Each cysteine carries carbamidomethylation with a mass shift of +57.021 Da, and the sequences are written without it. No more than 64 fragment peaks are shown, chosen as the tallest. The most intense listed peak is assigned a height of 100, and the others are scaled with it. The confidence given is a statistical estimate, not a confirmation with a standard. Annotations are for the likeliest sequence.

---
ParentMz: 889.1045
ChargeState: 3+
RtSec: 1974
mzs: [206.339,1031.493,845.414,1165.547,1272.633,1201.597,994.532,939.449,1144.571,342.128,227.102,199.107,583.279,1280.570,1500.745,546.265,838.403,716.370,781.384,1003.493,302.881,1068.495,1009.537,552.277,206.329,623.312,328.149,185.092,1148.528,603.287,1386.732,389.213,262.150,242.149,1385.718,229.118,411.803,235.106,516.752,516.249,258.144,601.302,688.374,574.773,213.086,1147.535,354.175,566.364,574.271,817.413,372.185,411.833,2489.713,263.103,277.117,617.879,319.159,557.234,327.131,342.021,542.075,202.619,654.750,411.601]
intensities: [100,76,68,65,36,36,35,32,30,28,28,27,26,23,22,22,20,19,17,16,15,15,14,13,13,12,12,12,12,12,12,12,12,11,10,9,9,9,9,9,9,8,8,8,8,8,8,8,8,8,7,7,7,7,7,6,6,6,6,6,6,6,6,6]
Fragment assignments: 1031.493 [b_9], 845.414 [b_8], 1165.547 [y_11], 1272.633 [b_12], 1201.597 [b_11], 939.449 [y_9], 1144.571 [b_10], 342.128 [internal DPE], 227.102 [internal PE], 199.107 [internal TP], 583.279 [y_11^2], 1280.570 [y_12], 1500.745 [b_14], 546.265 [b_5], 838.403 [y_8], 716.370 [b_7], 781.384 [y_7], 1003.493 [a_9], 1068.495 [y_10], 552.277 [y_4], 623.312 [y_5], 328.149 [internal PET], 185.092 [a_2], 1148.528 [y_11-NH3], 603.287 [b_6], 1386.732 [b_13 iso1], 389.213 [y_3], 242.149 [internal IGA], 1385.718 [b_13], 229.118 [internal ID], 235.106 [internal AY], 516.752 [b_9^2 iso1], 516.249 [b_9^2], 258.144 [y_2-NH3], 601.302 [b_11^2], 688.374 [a_7], 574.773 [y_11-H2O^2 iso1], 213.086 [b_2], 1147.535 [y_11-H2O], 574.271 [y_11-H2O^2], 817.413 [a_8], 372.185 [y_3-NH3]
Peptide candidates:
* [Gln->pyro-Glu]-QTPVHGLEWIGAIDPETGGTAYNQK (confidence 99%)
Mods: cyclisation to pyroglutamate on the N-terminus; Molecular formula: C119H177N31O39; Monoisotopic mass: 2664.2820 Da; Precursor error: +3.6 ppm; Intensity explained: 74%; Measured neutral mass: 2664.292 Da; Order not fixed by the main ion series: Q1-T2, P3-H5, G19-T20, N23-K25

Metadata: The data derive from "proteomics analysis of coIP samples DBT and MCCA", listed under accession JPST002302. Source organism: Mus musculus. Experimental condition: genotype: wild type; treatment: IgG control pull-down. Cleaved with trypsin. Instrument: Q Exactive (fragmentation by HCD).